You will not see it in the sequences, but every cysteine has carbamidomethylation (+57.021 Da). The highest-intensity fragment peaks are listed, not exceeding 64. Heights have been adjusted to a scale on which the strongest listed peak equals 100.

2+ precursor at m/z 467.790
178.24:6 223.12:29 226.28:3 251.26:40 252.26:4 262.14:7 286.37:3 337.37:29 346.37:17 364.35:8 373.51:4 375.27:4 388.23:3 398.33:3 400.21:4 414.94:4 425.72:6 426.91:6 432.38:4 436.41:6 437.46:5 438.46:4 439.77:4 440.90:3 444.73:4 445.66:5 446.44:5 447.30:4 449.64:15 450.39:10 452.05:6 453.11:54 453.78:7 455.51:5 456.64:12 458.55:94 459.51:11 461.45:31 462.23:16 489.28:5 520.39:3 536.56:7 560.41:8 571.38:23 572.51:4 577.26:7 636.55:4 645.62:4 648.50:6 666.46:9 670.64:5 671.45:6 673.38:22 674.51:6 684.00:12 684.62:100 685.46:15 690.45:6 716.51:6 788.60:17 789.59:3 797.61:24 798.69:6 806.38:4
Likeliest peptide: HILPVIDK
Posterior probability: 50%
Competing matches: HILPVLDK, probability 50%
The I/L forms fit the peaks equally well.
Measured neutral mass: 933.565 Da
Peaks accounted for (best match):
178.24 6 ?
223.12 29 a_2
226.28 3 ?
251.26 40 b_2
252.26 4 ?
262.14 7 y_2
286.37 3 ?
337.37 29 b_6(2+)
346.37 17 b_3-18
364.35 8 b_3
373.51 4 ?
375.27 4 y_3
388.23 3 ?
398.33 3 ?
400.21 4 ?
414.94 4 ?
425.72 6 ?
426.91 6 ?
432.38 4 ?
436.41 6 ?
437.46 5 ?
438.46 4 ?
439.77 4 ?
440.90 3 ?
444.73 4 ?
445.66 5 ?
446.44 5 ?
447.30 4 ?
449.64 15 ?
450.39 10 ?
452.05 6 ?
453.11 54 ?
453.78 7 ?
455.51 5 ?
456.64 12 ?
458.55 94 prec-18(2+)
459.51 11 ?
461.45 31 b_4
462.23 16 ?
489.28 5 ?
520.39 3 ?
536.56 7 ?
560.41 8 b_5
571.38 23 y_5
572.51 4 y_5+i
577.26 7 ?
636.55 4 ?
645.62 4 ?
648.50 6 ?
666.46 9 y_6-18
670.64 5 ?
671.45 6 ?
673.38 22 b_6
674.51 6 b_6+i
684.00 12 ?
684.62 100 y_6
685.46 15 y_6+i
690.45 6 ?
716.51 6 ?
788.60 17 b_7
789.59 3 b_7+i
797.61 24 y_7
798.69 6 y_7+i
806.38 4 ?

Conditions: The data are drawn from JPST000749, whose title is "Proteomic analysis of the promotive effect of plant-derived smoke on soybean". Recorded for this sample: organism: Glycine max (soybean). Protease: trypsin. The measurements were made on LTQ Orbitrap. MS2 resolution: low (0.5 m/z tolerance).